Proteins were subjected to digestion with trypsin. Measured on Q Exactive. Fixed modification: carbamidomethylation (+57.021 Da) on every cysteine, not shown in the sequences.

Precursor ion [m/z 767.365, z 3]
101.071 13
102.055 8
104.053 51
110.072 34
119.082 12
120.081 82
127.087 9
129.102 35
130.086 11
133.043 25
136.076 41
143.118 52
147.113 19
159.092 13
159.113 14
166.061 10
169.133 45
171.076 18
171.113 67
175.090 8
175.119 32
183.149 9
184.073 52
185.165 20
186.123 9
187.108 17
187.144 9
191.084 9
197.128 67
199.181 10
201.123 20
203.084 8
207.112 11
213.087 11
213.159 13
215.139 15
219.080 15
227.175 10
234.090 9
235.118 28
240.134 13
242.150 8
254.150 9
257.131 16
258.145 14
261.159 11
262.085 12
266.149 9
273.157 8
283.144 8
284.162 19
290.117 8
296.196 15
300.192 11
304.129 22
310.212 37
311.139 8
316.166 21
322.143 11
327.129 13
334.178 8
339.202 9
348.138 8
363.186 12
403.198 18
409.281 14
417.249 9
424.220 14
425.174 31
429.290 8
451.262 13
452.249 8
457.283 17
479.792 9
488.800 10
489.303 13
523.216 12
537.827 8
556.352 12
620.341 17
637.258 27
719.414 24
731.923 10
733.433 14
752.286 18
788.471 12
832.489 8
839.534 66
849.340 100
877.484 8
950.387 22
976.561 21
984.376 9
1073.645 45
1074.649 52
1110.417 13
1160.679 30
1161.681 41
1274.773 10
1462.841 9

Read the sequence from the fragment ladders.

With m/z 767.365 and charge 3+, the precursor has a neutral mass of 2299.073 Da.

y ions in order from the C-terminus, measured from water plus a proton (19.018):
y1 147.113: +128.095 = K
y3 363.186: +216.073 = a mass that would fit D + T, or E + S
y4 523.216: +160.030 = C(+57.02)
y5 637.258: +114.042 = N
y6 752.286: +115.028 = D
y7 849.340: +97.054 = P
y8 950.387: +101.047 = T
y9 1110.417: +160.030 = C(+57.02)
Delta (MH+ - last y): 1189.66 = a stretch of undetermined residues

b fragments, read from the N-terminus, starting with one proton (1.007):
b2 197.128: +196.121 = a mass that would fit P + V
b3 296.196: +99.068 = V
b4 409.281: +113.085 = L/I
b5 556.352: +147.071 = F
b6 719.414: +163.062 = Y
b7 832.489: +113.075 = L/I
b9 976.561: +144.072 = a mass that would fit G + S

From b 976.561, y 1110.417 and the neutral mass: 214.11 = a mass that would fit D + V

From these steps alone: [gap 196.121]VLFYL[gap 144.072][gap 214.11]CTPDNC[gap 216.073]K. L is written for L/I.

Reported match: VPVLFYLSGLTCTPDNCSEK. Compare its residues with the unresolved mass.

VP weighs 196.121, for the gap of 196.121.
SG weighs 144.053, for the gap of 144.072.
LT weighs 214.132, for the gap of 214.11.
SE weighs 216.075, for the gap of 216.073.
Its calculated mass is 2299.086 Da, and the precursor gives 2299.073.

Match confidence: probable, 90%
Ion assignments: 849.340: y7; 120.081: F immonium; 197.128: b2; 169.133: a2; 136.076: Y immonium; 310.212: int. PVL; 129.102: y1-H2O; 425.174: y7^2+; 637.258: y5; 133.043: C(cam) immonium; 719.414: b6; 950.387: y8; 976.561: b9; 147.113: y1; 752.286: y6; 620.341: int. PVLFY; 457.283: int. PVLF; 296.196: b3; 258.145: y2-H2O; 424.220: int. LFY; 409.281: b4; 1110.417: y9; 327.129: int. PDN; 523.216: y4; 556.352: b5; 363.186: y3; 130.086: y1-NH3; 102.055: E immonium; 832.489: b7